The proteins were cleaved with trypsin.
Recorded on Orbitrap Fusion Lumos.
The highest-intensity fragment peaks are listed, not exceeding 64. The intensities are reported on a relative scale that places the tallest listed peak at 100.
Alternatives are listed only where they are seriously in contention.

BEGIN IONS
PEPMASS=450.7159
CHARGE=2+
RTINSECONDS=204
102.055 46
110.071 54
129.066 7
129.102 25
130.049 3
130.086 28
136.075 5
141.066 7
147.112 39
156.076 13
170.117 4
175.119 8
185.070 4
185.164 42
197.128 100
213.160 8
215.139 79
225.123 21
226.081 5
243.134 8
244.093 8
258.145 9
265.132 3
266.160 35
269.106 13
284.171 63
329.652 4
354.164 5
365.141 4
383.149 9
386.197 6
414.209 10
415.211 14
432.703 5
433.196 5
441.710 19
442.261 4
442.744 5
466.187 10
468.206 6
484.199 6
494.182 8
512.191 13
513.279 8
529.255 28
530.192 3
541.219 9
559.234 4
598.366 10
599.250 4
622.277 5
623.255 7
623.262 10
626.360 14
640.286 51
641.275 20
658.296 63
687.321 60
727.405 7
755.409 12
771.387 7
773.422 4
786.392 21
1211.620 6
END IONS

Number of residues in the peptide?
Peptide length = 7 residues.

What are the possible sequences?
ELENMHK, 0.99

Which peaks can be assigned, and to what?
102.055  a1
110.071  imm. H
129.102  y1-H2O
130.086  y1-NH3
147.112  y1
215.139  a2
225.123  b2-H2O
226.081  internal-EN-H2O
243.134  b2
244.093  internal-EN
265.132  y4++
266.160  y2-H2O
269.106  internal-MH
284.171  y2
329.652  y5++
354.164  b3-H2O
383.149  internal-NMH
386.197  y6++
415.211  y3
441.710  p-H2O++
468.206  b4-H2O
512.191  internal-ENMH
529.255  y4
599.250  b5-H2O
640.286  y5-H2O
641.275  y5-NH3
658.296  y5
771.387  y6

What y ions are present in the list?
y1, y2, y3, y4, y5 and y6.

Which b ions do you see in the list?
b2.